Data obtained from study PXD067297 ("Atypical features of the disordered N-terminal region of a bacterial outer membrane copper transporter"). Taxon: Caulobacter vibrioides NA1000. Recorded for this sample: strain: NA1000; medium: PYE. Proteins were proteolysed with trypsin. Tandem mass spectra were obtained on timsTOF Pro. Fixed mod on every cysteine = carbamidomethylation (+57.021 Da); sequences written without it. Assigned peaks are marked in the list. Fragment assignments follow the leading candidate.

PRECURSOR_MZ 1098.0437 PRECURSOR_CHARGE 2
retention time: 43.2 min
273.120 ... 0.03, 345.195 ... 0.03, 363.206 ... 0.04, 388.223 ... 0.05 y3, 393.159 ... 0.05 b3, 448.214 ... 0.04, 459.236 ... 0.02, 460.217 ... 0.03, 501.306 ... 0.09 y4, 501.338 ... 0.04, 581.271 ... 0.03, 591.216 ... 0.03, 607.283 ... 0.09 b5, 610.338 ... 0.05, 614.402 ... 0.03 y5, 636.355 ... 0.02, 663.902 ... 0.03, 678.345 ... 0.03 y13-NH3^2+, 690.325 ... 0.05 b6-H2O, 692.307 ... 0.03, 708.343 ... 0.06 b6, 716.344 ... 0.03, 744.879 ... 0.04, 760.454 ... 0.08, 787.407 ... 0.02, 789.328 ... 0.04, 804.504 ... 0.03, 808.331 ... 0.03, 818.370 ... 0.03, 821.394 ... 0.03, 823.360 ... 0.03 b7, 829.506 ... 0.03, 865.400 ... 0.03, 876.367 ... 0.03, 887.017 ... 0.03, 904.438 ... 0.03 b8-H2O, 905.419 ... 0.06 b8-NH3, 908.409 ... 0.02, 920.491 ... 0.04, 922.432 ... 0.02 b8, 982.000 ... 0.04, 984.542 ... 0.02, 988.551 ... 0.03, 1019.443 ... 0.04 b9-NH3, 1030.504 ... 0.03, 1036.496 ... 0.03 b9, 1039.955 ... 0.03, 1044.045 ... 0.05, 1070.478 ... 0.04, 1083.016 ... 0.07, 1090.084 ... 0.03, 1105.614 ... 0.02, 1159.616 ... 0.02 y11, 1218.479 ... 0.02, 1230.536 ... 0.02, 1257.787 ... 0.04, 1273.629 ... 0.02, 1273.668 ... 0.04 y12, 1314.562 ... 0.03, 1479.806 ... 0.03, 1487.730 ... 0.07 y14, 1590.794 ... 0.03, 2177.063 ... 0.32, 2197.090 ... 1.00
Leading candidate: FMNTLTDVNGDGQTSLINVR
Reliability: fairly high
Runners-up: none in contention
Mods: none
Molecular formula: C92H151N27O33S
Precursor error: +1.8 ppm
Matched intensity: 22%
Bonds covered: 9 of 19
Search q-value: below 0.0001
From protein: TonB-dependent receptor (CCNA_03248, A0A0H3CB68)
Position in protein: 455-474
Species: Caulobacter vibrioides
Neutral mass: 2194.073 Da
Cleavage: one end was not made by the enzyme